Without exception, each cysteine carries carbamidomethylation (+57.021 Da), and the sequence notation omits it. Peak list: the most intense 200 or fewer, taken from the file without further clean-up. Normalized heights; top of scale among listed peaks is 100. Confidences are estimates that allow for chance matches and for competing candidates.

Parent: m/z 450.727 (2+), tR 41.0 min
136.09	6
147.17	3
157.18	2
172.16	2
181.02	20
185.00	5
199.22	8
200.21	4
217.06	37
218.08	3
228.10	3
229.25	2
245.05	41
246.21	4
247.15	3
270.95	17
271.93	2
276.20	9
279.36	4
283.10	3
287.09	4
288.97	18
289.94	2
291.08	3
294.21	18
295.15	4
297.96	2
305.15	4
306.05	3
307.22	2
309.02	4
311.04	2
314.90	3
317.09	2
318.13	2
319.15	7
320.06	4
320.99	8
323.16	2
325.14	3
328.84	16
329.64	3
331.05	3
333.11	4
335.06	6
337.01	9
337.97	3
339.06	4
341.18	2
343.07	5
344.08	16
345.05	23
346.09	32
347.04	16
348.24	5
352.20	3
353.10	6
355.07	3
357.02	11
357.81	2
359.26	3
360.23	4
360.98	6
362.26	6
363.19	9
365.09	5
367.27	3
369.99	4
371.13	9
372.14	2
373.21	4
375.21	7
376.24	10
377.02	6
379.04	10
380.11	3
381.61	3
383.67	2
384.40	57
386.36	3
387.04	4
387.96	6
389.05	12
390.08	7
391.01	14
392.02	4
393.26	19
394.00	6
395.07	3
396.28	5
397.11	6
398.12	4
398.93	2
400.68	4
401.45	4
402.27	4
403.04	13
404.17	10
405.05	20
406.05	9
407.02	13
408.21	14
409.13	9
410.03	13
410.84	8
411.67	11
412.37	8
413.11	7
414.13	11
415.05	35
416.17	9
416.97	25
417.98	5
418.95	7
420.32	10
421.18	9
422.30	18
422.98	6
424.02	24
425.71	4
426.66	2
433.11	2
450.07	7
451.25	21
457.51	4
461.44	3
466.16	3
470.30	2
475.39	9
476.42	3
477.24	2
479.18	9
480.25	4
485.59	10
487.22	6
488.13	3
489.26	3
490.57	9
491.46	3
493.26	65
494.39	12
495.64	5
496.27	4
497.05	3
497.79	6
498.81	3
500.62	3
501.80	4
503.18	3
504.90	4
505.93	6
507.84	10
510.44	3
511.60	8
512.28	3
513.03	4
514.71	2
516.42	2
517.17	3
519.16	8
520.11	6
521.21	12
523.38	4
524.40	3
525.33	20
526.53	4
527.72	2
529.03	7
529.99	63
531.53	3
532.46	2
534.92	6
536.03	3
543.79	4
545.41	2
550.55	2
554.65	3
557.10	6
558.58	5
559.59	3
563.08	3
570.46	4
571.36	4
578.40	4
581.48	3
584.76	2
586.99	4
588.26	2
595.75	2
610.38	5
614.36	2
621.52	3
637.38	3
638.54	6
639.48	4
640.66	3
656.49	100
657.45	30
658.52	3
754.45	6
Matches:
  DEYAKFK (firm)
Chemical formula: C42H61N9O13 | Calculated monoisotopic mass: 899.4389 Da | Matched intensity: 24% | Cleavages seen: 6 of 6 | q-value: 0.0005 | From protein: Tripeptidyl-peptidase 2 homolog (tpp2, Q9UT05) | Residues: 155-161 | Precursor neutral mass: 899.439 Da
Peaks accounted for: 147.17 y1; 217.06 a2; 245.05 b2; 276.20 y2-H2O; 294.21 y2; 328.84 y5++; 393.26 y6++; 408.21 b3; 422.30 y3; 479.18 b4; 480.25 b4 isotope; 493.26 y4; 494.39 y4 isotope; 656.49 y5; 657.45 y5 isotope

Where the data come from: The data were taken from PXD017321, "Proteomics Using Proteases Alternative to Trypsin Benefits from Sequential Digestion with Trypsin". The sample derives from Schizosaccharomyces pombe OY26. Conditions of this sample: strain: oy26; material: whole cell lysate; extract: in-gel digest with AspN. The sample was digested using Asp-N. Instrument: LTQ Orbitrap Elite; fragmentation: CID. Expect fragment mass errors of up to 0.5 m/z.